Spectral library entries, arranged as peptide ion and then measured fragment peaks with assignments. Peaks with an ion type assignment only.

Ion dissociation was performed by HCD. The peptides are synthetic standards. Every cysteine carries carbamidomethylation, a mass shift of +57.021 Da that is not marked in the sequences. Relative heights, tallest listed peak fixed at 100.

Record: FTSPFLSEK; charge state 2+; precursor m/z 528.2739
120.081, Intensität 37 immonium F
147.113, Intensität 2 y1
171.076, Intensität 1 TS-H2O internal
189.087, Intensität 1 TS internal
221.129, Intensität 73 a2
231.113, Intensität 25 b2-H2O
249.124, Intensität 91 b2
276.156, Intensität 1 y2
318.145, Intensität 44 b3-H2O
336.156, Intensität 6 b3
360.700, Intensität 12 y6^2
363.188, Intensität 8 y3
395.211, Intensität 85 y7-H2O^2
404.216, Intensität 38 y7^2
454.741, Intensität 2 y8^2
476.272, Intensität 3 y4
519.270, Intensität 46 precursor-H2O^2
623.341, Intensität 4 y5
693.360, Intensität 1 b6
720.394, Intensität 46 y6
789.416, Intensität 7 y7-H2O
807.426, Intensität 100 y7
908.474, Intensität 16 y8
Conf.: very strong

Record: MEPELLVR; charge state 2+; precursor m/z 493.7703
104.053, Intensität 3 immonium M
112.087, Intensität 2 immonium R-NH3
158.092, Intensität 3 y1-NH3
175.119, Intensität 31 y1
233.095, Intensität 50 a2
257.161, Intensität 6 y2-NH3
261.090, Intensität 12 b2
274.187, Intensität 8 y2
340.186, Intensität 21 PEL internal
354.724, Intensität 3 y6-H2O^2
356.217, Intensität 3 ELL internal
363.729, Intensität 27 y6^2
370.245, Intensität 5 y3-NH3
387.271, Intensität 17 y3
453.270, Intensität 9 PELL internal
500.355, Intensität 63 y4
552.340, Intensität 3 PELLV internal
611.388, Intensität 7 y5-H2O
629.398, Intensität 55 y5
708.434, Intensität 2 y6-H2O
709.429, Intensität 5 y6-NH3
726.451, Intensität 100 y6
855.495, Intensität 6 y7
Conf.: very strong